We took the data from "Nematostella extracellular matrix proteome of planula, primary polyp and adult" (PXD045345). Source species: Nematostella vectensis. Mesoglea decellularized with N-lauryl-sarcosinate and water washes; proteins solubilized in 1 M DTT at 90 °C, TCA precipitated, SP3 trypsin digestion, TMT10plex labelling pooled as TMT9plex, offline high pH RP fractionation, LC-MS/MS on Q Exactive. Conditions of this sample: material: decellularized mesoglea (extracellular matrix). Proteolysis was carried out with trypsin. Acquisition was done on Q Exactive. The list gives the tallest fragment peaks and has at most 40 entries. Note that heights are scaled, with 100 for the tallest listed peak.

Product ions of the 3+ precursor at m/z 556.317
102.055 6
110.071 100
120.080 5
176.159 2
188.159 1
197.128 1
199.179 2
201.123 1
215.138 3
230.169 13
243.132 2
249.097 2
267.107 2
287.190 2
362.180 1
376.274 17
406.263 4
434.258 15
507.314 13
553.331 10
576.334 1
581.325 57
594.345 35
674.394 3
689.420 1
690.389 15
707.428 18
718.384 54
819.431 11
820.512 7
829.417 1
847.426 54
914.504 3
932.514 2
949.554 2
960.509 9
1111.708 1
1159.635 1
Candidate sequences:
* [TMT6plex]-GFFHELLSMK[TMT6plex], 99%
Modified residues: a TMT 6/10/11-plex tag on the N-terminus and a TMT 6/10/11-plex tag on K10
Calculated mass: 1665.9318 Da
Bonds covered: 9 of 9
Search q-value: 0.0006
Observed mass: 1665.929 Da
Stretches of unproven order: none
Peaks accounted for:
102.055 6 E immonium
110.071 100 H immonium
120.080 5 F immonium
176.159 2 none
188.159 1 none
197.128 1 none
199.179 2 none
201.123 1 int LS
215.138 3 int EL-CO
230.169 13 tag ion
243.132 2 int EL
249.097 2 int HE-H2O
267.107 2 int HE
287.190 2 b1
362.180 1 none
376.274 17 y1
406.263 4 a2
434.258 15 b2
507.314 13 y2
553.331 10 a3
576.334 1 y3-H2O
581.325 57 b3
594.345 35 y3
674.394 3 none
689.420 1 y4-H2O
690.389 15 a4
707.428 18 y4
718.384 54 b4
819.431 11 a5
820.512 7 y5
829.417 1 b5-H2O
847.426 54 b5
914.504 3 none
932.514 2 a6
949.554 2 y6
960.509 9 b6
1111.708 1 none
1159.635 1 none